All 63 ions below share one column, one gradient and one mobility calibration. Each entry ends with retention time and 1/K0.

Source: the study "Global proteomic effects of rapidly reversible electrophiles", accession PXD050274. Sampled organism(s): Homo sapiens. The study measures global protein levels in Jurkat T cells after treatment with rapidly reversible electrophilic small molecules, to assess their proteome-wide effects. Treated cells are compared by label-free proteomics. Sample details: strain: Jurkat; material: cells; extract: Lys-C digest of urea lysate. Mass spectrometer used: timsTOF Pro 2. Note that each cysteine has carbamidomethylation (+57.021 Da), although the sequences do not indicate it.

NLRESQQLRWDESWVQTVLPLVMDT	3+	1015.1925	53.5	1.035
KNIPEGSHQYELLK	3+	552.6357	22.3	0.889
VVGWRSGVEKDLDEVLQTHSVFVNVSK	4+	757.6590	41.0	0.952
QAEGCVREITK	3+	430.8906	16.8	0.737
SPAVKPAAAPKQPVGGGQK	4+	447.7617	15.8	0.818
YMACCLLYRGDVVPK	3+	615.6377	32.7	0.900
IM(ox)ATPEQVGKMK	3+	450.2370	20.1	0.801
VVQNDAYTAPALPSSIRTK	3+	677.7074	28.3	1.001
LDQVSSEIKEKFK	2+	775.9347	24.9	1.056
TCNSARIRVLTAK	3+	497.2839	19.0	0.787
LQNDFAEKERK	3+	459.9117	15.7	0.744
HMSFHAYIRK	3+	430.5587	19.1	0.748
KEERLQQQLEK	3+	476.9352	16.0	0.781
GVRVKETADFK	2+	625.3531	17.3	0.907
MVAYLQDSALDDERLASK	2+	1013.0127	32.0	1.235
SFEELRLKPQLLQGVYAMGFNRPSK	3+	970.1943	39.6	1.182
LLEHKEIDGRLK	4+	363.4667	18.8	0.722
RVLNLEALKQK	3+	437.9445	23.9	0.773
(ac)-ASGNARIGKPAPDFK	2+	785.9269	22.4	1.061
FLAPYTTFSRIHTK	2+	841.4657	30.1	1.120
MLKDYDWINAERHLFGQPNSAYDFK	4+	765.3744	39.2	0.936
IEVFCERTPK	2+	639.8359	23.7	0.972
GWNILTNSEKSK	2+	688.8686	27.9	1.028
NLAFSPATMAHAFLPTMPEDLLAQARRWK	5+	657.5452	47.9	0.929
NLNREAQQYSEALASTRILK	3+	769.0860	32.7	1.024
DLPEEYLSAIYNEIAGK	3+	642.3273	54.8	0.900
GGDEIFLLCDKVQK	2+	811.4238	31.2	1.075
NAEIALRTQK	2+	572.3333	18.7	0.920
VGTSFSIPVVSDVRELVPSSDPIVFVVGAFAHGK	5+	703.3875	54.8	1.003
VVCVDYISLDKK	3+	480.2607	29.4	0.766
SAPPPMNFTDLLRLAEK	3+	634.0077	45.9	0.871
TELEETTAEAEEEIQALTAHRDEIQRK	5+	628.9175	39.1	0.840
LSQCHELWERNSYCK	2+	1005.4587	22.7	1.169
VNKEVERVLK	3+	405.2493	17.9	0.724
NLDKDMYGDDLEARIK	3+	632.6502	28.0	0.924
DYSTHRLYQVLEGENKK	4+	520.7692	27.6	0.801
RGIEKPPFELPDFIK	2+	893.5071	38.0	1.114
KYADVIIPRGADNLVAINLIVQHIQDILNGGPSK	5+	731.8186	55.6	0.958
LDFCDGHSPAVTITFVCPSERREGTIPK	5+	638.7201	33.5	0.919
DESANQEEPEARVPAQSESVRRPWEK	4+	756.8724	23.8	0.978
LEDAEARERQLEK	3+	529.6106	17.5	0.790
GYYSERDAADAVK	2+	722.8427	20.6	1.031
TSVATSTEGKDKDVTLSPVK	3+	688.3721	21.3	0.946
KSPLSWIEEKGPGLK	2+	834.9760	31.9	1.103
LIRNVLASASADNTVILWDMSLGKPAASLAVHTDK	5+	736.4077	42.8	1.024
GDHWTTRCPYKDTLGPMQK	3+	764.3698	23.5	0.921
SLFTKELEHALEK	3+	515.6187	33.6	0.808
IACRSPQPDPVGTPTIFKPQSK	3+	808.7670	27.2	0.950
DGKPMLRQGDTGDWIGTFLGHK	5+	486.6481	37.3	0.809
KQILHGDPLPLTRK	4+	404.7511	22.3	0.746
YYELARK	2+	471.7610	18.3	0.830
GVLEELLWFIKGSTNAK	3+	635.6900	55.5	0.910
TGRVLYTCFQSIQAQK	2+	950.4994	29.2	1.140
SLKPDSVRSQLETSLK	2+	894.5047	26.9	1.139
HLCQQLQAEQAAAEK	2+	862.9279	20.9	1.100
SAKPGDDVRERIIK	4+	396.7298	18.8	0.739
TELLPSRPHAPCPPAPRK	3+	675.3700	21.8	0.903
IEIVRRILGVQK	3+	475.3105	29.5	0.775
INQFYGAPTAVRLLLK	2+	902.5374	40.2	1.169
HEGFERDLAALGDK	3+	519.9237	26.8	0.841
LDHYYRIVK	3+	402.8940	20.6	0.722
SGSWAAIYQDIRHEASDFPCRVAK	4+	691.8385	39.2	0.897
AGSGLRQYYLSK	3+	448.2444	23.6	0.746